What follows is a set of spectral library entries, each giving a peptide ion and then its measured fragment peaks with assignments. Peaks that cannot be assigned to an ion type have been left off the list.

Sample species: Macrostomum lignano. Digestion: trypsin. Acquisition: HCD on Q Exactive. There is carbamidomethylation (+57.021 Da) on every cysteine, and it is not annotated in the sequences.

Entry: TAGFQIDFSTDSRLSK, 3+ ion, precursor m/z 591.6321
101.071 37 immonium Q
120.081 60 immonium F
129.102 35 y1-H2O
130.086 20 y1-NH3
145.097 100 a2
147.113 26 y1
173.092 38 b2
230.113 13 b3
276.134 14 int AGF
333.155 20 int GFQ
520.773 9 y9++
578.286 8 y10++
690.346 16 y12-NH3++
705.388 7 y6
806.439 9 y7
893.468 18 y8
1040.534 17 y9
1155.565 22 y10
1268.649 9 y11
How sure: 99%

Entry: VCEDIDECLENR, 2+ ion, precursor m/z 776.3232
102.055 16 immonium E
133.043 26 immonium C(cam)
175.119 34 y1
232.111 32 a2
260.106 87 b2
289.161 44 y2
405.107 70 int CED
418.204 17 y3
504.175 21 b4
531.288 15 y4
691.319 38 y5
820.361 58 y6
935.388 100 y7
1048.471 39 y8
1163.499 65 y9
1274.525 13 y10-H2O
1292.541 67 y10
How sure: 99%

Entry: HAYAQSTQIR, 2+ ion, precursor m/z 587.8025
101.072 5 immonium Q
110.072 100 immonium H
136.076 5 immonium Y
158.093 5 y1-NH3
175.119 20 y1
181.109 46 a2
209.104 85 b2
354.156 24 b3-H2O
372.167 10 b3
578.799 7 p-H2O++
604.343 7 y5
732.402 12 y6
803.439 27 y7
966.502 72 y8
1037.539 40 y9
How sure: 99%

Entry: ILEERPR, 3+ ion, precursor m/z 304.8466
102.055 10 immonium E
112.087 18 immonium R-NH3
158.092 9 y1-NH3
175.119 64 y1
199.180 11 a2
214.640 19 y3++
255.145 9 y2-NH3
272.171 29 y2
279.161 50 y4++
334.677 9 y5-H2O++
343.682 26 y5++
400.224 100 y6++
540.289 15 y4-NH3
669.330 17 y5-NH3
How sure: 99%